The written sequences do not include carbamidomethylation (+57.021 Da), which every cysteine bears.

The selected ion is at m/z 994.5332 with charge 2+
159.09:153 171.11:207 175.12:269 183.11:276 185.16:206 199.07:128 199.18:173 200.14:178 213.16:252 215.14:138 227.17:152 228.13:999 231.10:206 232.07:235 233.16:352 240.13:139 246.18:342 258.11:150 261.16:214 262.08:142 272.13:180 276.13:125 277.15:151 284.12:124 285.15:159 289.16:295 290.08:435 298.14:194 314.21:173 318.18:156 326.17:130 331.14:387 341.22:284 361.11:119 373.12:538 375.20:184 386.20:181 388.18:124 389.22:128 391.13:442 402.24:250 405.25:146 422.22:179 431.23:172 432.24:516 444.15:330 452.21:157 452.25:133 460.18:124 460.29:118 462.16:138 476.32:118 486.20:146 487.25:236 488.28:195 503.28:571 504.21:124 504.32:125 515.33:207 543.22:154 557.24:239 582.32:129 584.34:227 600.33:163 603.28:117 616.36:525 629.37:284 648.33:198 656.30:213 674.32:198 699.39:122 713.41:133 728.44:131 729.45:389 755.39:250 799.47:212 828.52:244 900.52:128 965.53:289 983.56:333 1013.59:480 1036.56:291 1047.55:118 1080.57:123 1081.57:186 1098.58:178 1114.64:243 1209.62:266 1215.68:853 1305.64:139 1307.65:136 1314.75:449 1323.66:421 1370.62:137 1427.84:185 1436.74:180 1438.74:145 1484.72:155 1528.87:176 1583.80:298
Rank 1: VACETLVTTGQVILAGEVK [0.99]
Calculated mass: 1987.0660 Da | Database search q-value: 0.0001 | Taxon: Flavobacterium johnsoniae | Neutral mass: 1987.052 Da | Order not shown by the fragments: V1-A2, G10-Q11, G16-E17, V18-K19
Peak annotations: 1215.68 is y12 | 503.28 is y5 | 373.12 is int(CET-H2O) | 616.36 is y6 | 432.24 is y4 | 1013.59 is y10 | 1314.75 is y13 | 391.13 is int(CET) | 729.45 is y7 | 331.14 is b3 | 246.18 is y2 | 341.22 is int(QVI) | 828.52 is y8 | 1114.64 is y11 | 656.30 is b6-H2O | 171.11 is b2 | 674.32 is b6 | 1427.84 is y14 | 386.20 is int(TGQV) | 314.21 is int(TLV) | 285.15 is int(GQV) | 543.22 is b5-H2O | 258.11 is int(AGE) | 462.16 is int(ACET) | 460.18 is b4 | 388.18 is int(TTGQ) | 504.21 is int(CETL) | 361.11 is int(ACE)
Likely co-fragmented peptide: KLYVWFDAPIGYISSTK, charge 2, m/z 994.52; its peaks: 405.25 is b3 | 422.22 is y4 | 504.32 is b4 | 755.39 is y7 | 965.53 is y9 | 1036.56 is y10 | 1583.80 is y14

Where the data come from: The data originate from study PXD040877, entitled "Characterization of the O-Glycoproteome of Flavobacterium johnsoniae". Organism: Flavobacterium johnsoniae UW101. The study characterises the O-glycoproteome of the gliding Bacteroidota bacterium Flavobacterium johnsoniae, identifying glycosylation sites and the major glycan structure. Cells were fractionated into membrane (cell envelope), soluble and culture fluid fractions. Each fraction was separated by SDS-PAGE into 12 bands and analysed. Experimental condition: strain: UW101; material: soluble fraction; extract: SDS-PAGE gel bands, trypsin digest. The protease here was trypsin. Analysis was carried out on Orbitrap Fusion Lumos.